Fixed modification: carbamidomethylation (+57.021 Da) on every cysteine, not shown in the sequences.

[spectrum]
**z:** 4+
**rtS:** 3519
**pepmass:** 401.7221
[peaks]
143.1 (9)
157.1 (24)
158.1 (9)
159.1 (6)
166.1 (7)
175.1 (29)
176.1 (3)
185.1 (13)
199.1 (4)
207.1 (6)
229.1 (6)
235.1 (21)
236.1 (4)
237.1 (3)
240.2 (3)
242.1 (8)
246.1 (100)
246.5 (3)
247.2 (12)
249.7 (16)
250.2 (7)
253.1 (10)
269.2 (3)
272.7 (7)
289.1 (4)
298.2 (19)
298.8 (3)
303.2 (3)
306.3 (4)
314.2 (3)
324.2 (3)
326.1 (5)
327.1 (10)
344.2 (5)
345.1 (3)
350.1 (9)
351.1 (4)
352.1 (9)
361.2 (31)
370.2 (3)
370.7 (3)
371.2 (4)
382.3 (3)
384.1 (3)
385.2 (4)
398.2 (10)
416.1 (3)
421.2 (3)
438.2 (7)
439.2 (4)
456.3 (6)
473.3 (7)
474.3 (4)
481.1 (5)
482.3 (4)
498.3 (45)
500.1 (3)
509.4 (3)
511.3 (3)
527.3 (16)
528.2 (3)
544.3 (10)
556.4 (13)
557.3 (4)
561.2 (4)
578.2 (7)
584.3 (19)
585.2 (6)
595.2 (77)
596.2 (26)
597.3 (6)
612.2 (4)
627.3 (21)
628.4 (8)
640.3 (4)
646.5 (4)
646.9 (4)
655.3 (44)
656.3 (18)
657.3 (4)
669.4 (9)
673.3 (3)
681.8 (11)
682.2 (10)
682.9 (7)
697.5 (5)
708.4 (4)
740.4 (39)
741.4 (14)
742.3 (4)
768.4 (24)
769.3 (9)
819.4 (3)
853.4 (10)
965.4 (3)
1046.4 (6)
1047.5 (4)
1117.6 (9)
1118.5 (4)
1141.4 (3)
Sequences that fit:
* GAIAGLREQIPHDAR - very strong
Mods: none
Error: +0.2 ppm
Matched intensity: 45%
Cleavages seen: 12 of 14
From protein: NADPH-dependent aldehyde reductase YqhD (yqhD, Q46856)
Residues: 17-31
Organism: Escherichia coli
Fragment annotation: 157.1 = y1-H2O+ or b4++; 175.1 = y1+; 229.1 = y2-NH3+; 242.1 = b3+; 246.1 = y2+; 249.7 = y4++; 298.2 = y5++; 352.1 = b5-H2O+; 361.2 = y3+; 370.2 = b5+; 498.3 = y4+; 561.2 = y9++; 578.2 = y5-NH3+; 595.2 = y5+; 596.2 = y5+ iso1; 646.5 = y11++; 681.8 = y12++; 708.4 = y6+; 768.4 = b8+; 769.3 = b8+ iso1; 965.4 = y8+

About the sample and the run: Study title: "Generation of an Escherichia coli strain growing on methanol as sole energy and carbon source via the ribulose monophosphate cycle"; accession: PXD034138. Sample from Escherichia coli. Experimental condition: material: cells. Proteins were subjected to digestion with trypsin. The spectra were recorded on Orbitrap Fusion Lumos. Fragment masses are of low resolution, good to about 0.5 m/z.